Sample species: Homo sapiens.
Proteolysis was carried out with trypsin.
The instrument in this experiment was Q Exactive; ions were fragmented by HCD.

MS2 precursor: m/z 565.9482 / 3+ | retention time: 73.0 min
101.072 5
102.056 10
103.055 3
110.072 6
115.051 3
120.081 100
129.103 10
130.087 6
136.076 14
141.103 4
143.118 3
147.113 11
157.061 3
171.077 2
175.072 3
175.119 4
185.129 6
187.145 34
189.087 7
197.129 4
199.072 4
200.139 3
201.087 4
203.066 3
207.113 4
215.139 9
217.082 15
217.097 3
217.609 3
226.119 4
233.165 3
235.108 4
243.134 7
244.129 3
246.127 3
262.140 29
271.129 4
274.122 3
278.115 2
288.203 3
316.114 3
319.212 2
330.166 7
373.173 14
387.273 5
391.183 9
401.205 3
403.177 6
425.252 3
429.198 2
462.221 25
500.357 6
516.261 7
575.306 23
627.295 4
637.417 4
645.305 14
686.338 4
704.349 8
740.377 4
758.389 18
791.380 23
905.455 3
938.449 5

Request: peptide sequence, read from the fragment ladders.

Precursor record: m/z 565.9482 | charge 3+ | neutral mass 1694.823 Da.

The y series is read from the C-terminus and starts from water plus a proton (19.018):
y1 147.113: +128.095 = K
y2 262.140: +115.027 = D
y3 391.183: +129.043 = E
y4 462.221: +71.038 = A
y5 575.306: +113.085 = L/I
y6 704.349: +129.043 = E
y7 791.380: +87.031 = S
y8 938.449: +147.069 = F
Beyond the last y ion, up to the whole peptide (MH+): 757.38 = residues not identified by this step

In the b series, reading runs from the N-terminus and begins at a proton (1.007):
b? 403.177: +402.170 = residues not identified by this step
b? 516.261: +113.084 = L/I
b? 645.305: +129.044 = E
b? 758.389: +113.084 = L/I
b? 905.455: +147.066 = F

Together the steps give {402.170}LELFSELAEDK, with each open stretch written as its mass. L is written for L/I.

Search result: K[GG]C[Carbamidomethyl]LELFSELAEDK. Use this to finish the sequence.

The gap of 402.170 is K[GG]C[Carbamidomethyl], calculated 402.169.
Total: 1694.819 Da calculated, 1694.823 Da from the precursor.

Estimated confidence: very high, 99%
Explained peaks:
imm E 102.056
imm F 120.081
y1-H2O 129.103
y1-NH3 130.087
y1 147.113
internal LA 185.129
internal SE-CO 189.087
internal SE-H2O 199.072
internal AE 201.087
internal FS-CO 207.113
internal LE-CO 215.139
internal SE 217.082
internal FS-H2O 217.097
internal FS 235.108
internal LE 243.134
y2-H2O 244.129
internal C[Carbamidomethyl]L-CO 246.127
y2 262.140
internal C[Carbamidomethyl]L 274.122
internal AED 316.114
internal SEL 330.166
y3-H2O 373.173
y3 391.183
internal SELA 401.205
b2 403.177
internal LAED 429.198
y4 462.221
b3 516.261
y5 575.306
b4-H2O 627.295
b4 645.305
y6-H2O 686.338
y6 704.349
b5-H2O 740.377
b5 758.389
y7 791.380
b6 905.455
y8 938.449